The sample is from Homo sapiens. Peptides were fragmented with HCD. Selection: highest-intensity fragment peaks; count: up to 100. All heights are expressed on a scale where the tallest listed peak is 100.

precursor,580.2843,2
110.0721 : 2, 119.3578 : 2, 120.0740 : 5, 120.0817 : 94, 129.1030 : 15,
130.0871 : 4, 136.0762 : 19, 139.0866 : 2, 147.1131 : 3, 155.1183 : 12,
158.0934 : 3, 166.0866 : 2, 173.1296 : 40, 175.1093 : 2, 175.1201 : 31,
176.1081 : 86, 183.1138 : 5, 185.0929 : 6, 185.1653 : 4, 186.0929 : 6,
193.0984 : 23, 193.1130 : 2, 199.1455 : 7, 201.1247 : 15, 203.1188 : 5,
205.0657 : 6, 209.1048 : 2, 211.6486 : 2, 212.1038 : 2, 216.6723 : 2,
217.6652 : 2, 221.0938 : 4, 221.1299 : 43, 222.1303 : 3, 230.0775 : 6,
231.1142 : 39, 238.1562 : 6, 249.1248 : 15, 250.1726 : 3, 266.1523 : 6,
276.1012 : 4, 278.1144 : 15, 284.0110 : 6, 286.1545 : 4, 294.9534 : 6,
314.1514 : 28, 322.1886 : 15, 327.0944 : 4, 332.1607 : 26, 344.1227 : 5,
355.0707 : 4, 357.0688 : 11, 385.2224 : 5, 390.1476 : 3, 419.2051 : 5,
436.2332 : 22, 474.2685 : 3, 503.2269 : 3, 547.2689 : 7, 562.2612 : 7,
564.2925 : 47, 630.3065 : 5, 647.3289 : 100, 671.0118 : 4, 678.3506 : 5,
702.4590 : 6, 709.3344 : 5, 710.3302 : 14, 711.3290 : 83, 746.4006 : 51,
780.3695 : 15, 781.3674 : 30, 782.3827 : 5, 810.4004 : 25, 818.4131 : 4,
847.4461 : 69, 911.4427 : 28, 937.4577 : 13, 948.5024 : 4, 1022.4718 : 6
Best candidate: FTTVM(ox)QNFR [0.99]
Formula: C51H78N14O15S
Calculated mass: 1158.5492 Da
Error: +4.2 ppm
Intensity explained: 57%
Cleavages seen: 7 of 8
Fragment ions: 175.1201 y1+, 322.1886 y2+, 436.2332 y3+, 564.2925 y4+, 711.3290 y5+, 810.4004 y6+, 911.4427 y7+, 249.1248 b2+, 158.0934 y1-NH3+, 419.2051 y3-NH3+, 547.2689 y4-NH3+, 647.3289 y5-CH4SO+, 746.4006 y6-CH4SO+, 847.4461 y7-CH4SO+, 948.5024 y8-CH4SO+, 231.1142 b2-H2O+, 332.1607 b3-H2O+, 221.1299 a2+, 390.1476 int. M(ox)QN, 120.0817 F immonium
Likely co-fragmented peptide: GYGVAFSNGER [z=2] - 221.0938 b2+, 278.1144 b3+, 562.2612 y5+, 709.3344 y6+, 780.3695 y7+